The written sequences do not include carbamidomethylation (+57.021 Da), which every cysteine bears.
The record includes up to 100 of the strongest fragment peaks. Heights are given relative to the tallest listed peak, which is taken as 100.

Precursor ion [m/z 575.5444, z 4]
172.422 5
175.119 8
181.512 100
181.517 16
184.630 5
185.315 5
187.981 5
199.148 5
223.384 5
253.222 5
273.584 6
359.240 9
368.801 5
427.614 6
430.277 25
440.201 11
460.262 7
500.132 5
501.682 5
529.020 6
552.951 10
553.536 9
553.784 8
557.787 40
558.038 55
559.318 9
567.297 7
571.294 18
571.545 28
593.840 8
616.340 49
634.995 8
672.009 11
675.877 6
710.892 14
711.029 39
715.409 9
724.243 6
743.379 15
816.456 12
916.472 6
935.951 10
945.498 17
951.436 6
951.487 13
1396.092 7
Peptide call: APTQAGHDTAYLKETVGEALAR
Est. probability: 0.99
Error: -5.2 ppm
Intensity explained: 57%
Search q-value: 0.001
From protein: Flagellar radial spoke protein 2 (RSP2, Q6UBQ3)
Position in protein: 2-23
Protein's organism: Chlamydomonas reinhardtii
Measured neutral mass: 2298.148 Da
Residues whose order the peaks leave open: T3-Q4, A5-T9, A10-Y11, L12-K13, L20-A21
Peaks accounted for:
y21^4+ iso1 558.038
y6 616.340
y21^4+ 557.787
y20^3+ 711.029
p-NH3^4+ iso1 571.545
y4 430.277
p-NH3^4+ 571.294
y9 945.498
y21^3+ 743.379
y13^2+ 710.892
y18^2+ 951.487
y8 816.456
b9^2+ 440.201
y5 559.318
y3 359.240
y7 715.409
y1 175.119
y11^2+ 593.840

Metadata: The biological source of the sample is Chlamydomonas reinhardtii. Sample details: strain: CC-4422 (dhc1b-3, mt+); genotype: dhc1b-3 temperature-sensitive dynein-2 heavy chain mutant; material: cilia; treatment: 34 °C for 10 hours, in situ DSSO cross-linking; medium: Tris-acetate-phosphate (TAP); extract: DSSO cross-linked peptides, size exclusion chromatography fraction; fraction: SEC A3. Enzyme: trypsin. The experiment used Orbitrap Eclipse as its mass spectrometer.